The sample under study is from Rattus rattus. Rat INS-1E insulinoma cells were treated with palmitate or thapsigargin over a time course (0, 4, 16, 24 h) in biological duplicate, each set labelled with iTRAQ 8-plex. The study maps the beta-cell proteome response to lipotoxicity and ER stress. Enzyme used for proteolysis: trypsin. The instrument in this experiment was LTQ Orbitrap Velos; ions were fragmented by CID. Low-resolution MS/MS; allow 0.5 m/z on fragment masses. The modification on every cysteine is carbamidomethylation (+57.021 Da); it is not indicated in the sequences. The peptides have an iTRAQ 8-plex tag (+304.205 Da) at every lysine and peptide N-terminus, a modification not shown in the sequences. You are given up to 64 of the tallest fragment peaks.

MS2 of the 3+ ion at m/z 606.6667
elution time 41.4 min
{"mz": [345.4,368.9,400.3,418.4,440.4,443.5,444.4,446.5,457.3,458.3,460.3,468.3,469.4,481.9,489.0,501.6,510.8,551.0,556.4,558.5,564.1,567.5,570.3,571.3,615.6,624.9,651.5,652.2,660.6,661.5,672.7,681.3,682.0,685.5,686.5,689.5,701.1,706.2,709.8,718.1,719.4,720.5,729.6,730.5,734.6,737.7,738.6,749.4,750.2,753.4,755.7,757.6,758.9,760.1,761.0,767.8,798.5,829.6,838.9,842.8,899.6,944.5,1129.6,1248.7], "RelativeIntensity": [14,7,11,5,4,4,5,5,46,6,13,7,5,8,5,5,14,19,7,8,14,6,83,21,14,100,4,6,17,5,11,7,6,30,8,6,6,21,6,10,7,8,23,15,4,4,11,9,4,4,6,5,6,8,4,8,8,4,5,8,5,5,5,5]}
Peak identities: 345.4 -> b3++; 400.3 -> y4; 418.4 -> b1; 457.3 -> y5; 458.3 -> y5 13C; 460.3 -> b5++; 510.8 -> b6++; 558.5 -> b7-H2O++; 567.5 -> b7++; 570.3 -> y6; 571.3 -> y6 13C; 624.9 -> b8++; 672.7 -> b9-H2O++; 685.5 -> y7; 686.5 -> y7 13C; 689.5 -> b3; 729.6 -> b11-H2O++; 738.6 -> b11++; 798.5 -> y8; 899.6 -> y9; 1129.6 -> y11; 1248.7 -> b8
Best match: LRDTETLDLGGPAR
Certainty: 0.90
Chemical formula: C70[13C]7H132N23[15N]O26
Theoretical neutral mass: 1816.9950 Da
Mass error: -9.2 ppm
Matched intensity: 58%
Backbone bonds with an ion: 9 of 13
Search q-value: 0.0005
Precursor neutral mass: 1816.978 Da
Residues the ladder does not order: R2-D3, T4-E5, P12-R14